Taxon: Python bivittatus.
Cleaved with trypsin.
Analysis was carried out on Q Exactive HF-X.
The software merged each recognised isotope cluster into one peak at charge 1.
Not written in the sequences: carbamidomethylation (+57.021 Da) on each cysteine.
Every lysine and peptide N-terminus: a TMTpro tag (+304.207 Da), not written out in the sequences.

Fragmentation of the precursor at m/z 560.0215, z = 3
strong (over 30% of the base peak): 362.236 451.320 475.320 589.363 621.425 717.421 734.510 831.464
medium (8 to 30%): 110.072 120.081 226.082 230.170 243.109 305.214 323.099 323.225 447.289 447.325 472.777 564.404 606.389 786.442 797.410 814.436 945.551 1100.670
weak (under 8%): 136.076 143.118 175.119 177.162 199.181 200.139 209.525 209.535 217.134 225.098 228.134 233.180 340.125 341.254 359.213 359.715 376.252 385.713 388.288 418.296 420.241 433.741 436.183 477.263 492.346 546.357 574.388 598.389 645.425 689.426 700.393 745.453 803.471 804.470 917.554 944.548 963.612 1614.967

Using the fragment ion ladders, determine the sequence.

The neutral mass calculated from the precursor m/z 560.0215 and charge 3+ is 1677.043 Da.

Stepping through the y ions from the C-terminus, beginning from water plus a proton (19.018):
y1 451.320: +432.302 = K(+304.21)
y2 564.404: +113.084 = L/I
y3 621.425: +57.021 = G
y4 734.510: +113.085 = L/I
Last y ion to whole peptide (MH+): 943.54 = unidentified residues

Start at 1.007 (a proton) and follow the b series from the N-terminus:
b1 362.236: +361.229 = G with the terminal +304.21
b2 475.320: +113.084 = L/I
b3 589.363: +114.043 = N
b4 717.421: +128.058 = Q
b5 831.464: +114.043 = N
b6 944.548: +113.084 = L/I

GLNQNLLGLK matches; calculated mass 1677.043 Da. The steps do not tell L from I, so the letters chosen there are not shown by the ladders.

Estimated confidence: 0.99
Peaks accounted for:
- 200.14: int. LN-CO
- 228.13: int. LN
- 243.11: int. NQ
- 305.21: cleaved tag
- 362.24: b1
- 447.33: a2
- 451.32: y1
- 475.32: b2
- 564.40: y2
- 589.36: b3
- 621.43: y3
- 689.43: a4
- 700.39: b4-NH3
- 717.42: b4
- 734.51: y4
- 803.47: a5
- 814.44: b5-NH3
- 831.46: b5
- 944.55: b6